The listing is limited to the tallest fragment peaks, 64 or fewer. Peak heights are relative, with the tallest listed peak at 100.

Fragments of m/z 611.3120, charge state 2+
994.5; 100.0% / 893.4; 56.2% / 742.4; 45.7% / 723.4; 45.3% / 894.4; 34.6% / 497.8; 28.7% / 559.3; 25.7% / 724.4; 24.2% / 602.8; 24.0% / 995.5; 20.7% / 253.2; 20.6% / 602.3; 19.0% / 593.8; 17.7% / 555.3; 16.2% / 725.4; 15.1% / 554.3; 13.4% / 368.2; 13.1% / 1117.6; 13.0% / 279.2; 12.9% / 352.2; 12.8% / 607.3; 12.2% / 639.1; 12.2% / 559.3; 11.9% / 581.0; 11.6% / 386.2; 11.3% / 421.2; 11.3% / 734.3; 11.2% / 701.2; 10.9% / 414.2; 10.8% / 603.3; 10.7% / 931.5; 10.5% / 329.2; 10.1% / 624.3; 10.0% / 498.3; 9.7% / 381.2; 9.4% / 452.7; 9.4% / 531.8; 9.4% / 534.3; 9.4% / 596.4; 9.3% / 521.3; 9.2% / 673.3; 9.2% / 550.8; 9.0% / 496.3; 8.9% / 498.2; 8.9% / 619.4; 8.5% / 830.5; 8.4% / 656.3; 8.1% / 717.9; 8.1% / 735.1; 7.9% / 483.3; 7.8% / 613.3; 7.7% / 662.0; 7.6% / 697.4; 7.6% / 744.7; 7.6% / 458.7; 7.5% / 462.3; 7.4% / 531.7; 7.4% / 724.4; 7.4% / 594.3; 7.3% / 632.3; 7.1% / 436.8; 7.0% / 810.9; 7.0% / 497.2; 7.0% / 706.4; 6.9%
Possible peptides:
#1 NLTGLNEQVPH (0.99)
Monoisotopic mass: 1220.6149 Da | Matched intensity: 48% | Taxon: Homo sapiens | Measured neutral mass: 1220.609 Da | Specificity: one end was not made by the enzyme
Peak labels:
y2: 253.2
b3: 329.2
y3: 352.2
b4-H2O: 368.2
b4: 386.2
y4-H2O: 462.3
y9++: 497.8
y10++: 554.3
b6-NH3: 596.4
precursor-H2O++: 602.3
b6: 613.3
y6-NH3: 706.4
y6: 723.4
b7: 742.4
y8: 893.4
y8 iso1: 894.4
y9: 994.5
y9 iso1: 995.5

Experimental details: Organism(s): Homo sapiens. Recorded for this sample: material: neural retina; clinical group: healthy (no visual impairment). Enzymatic digestion was performed using chymotrypsin. Instrument: timsTOF Pro 2. Fragment tolerance: 0.5 m/z.